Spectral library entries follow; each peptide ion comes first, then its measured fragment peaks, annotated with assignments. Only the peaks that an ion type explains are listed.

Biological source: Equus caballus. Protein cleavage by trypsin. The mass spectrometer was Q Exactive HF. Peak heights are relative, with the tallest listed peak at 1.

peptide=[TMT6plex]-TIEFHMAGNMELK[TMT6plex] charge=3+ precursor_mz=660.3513
110.072 Th / 1.000 = imm(H)
120.081 Th / 0.130 = imm(F)
230.170 Th / 0.353 = tag ion
331.218 Th / 0.046 = b1
376.275 Th / 0.253 = y1
429.239 Th / 0.241 = b5 2+
444.301 Th / 0.047 = b2
489.359 Th / 0.153 = y2
494.759 Th / 0.047 = b6 2+
530.278 Th / 0.037 = b7 2+
573.344 Th / 0.351 = b3
615.810 Th / 0.038 = b9 2+
618.402 Th / 0.097 = y3
692.417 Th / 0.088 = a4
720.412 Th / 0.542 = b4
749.443 Th / 0.058 = y4
857.470 Th / 0.052 = b5
920.506 Th / 0.092 = y6
991.544 Th / 0.089 = y7
Est. probability: 99%

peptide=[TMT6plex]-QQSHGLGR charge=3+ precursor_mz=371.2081
110.072 Th / 1.000 = imm(H)
143.118 Th / 0.064 = int. GL-CO
158.092 Th / 0.104 = y1-NH3
171.113 Th / 0.042 = int. GL
175.119 Th / 0.175 = y1
195.088 Th / 0.053 = int. HG
215.114 Th / 0.146 = y2-NH3
230.170 Th / 0.130 = tag ion
232.140 Th / 0.081 = y2
270.156 Th / 0.129 = y5 2+
330.233 Th / 0.097 = a1
345.224 Th / 0.107 = y3
355.692 Th / 0.043 = b4 2+
358.228 Th / 0.340 = b1
385.219 Th / 0.057 = y4-NH3
402.245 Th / 0.782 = y4
458.292 Th / 0.071 = a2
486.287 Th / 0.352 = b2
539.305 Th / 0.153 = y5
545.324 Th / 0.126 = a3
555.308 Th / 0.081 = b3-H2O
573.319 Th / 0.225 = b3
626.336 Th / 0.064 = y6
Est. probability: 99%

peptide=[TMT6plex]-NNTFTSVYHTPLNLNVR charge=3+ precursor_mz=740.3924
110.072 Th / 1.000 = imm(H)
120.081 Th / 0.204 = imm(F)
136.076 Th / 0.545 = imm(Y)
175.119 Th / 0.284 = y1
230.170 Th / 0.611 = tag ion
239.114 Th / 0.150 = int. HT
273.134 Th / 0.070 = int. YH-CO
301.129 Th / 0.161 = int. YH
325.187 Th / 0.107 = int. PLN
344.213 Th / 0.069 = b1
458.256 Th / 0.096 = b2
523.299 Th / 0.083 = y9-H2O 2+
559.303 Th / 0.250 = b3
615.357 Th / 0.100 = y5
706.371 Th / 0.151 = b4
728.441 Th / 0.076 = y6
789.409 Th / 0.062 = b5-H2O
807.420 Th / 0.189 = b5
825.494 Th / 0.979 = y7
876.440 Th / 0.292 = b6-H2O
894.451 Th / 0.380 = b6
926.541 Th / 0.283 = y8
965.525 Th / 0.089 = a7
975.509 Th / 0.132 = b7-H2O
993.520 Th / 0.357 = b7
1045.591 Th / 0.073 = y9-H2O
1063.600 Th / 0.193 = y9
1156.583 Th / 0.285 = b8
1226.664 Th / 0.085 = y10
Est. probability: 99%

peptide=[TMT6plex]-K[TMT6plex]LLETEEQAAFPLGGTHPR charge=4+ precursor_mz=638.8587
110.072 Th / 0.323 = imm(H)
120.081 Th / 1.000 = imm(F)
175.119 Th / 0.181 = y1
183.149 Th / 0.244 = int. PL-CO
211.144 Th / 0.071 = int. PL
230.170 Th / 0.676 = tag ion
272.171 Th / 0.151 = y2
417.732 Th / 0.196 = y8 2+
471.823 Th / 0.149 = b4 2+
522.347 Th / 0.128 = b5 2+
586.868 Th / 0.537 = b6 2+
624.321 Th / 0.581 = y6
651.389 Th / 0.654 = b7 2+
715.419 Th / 0.972 = b8 2+
737.403 Th / 0.289 = y7
750.937 Th / 0.501 = b9 2+
786.456 Th / 0.190 = b10 2+
834.456 Th / 0.904 = y8
981.529 Th / 0.123 = y9
Est. probability: 99%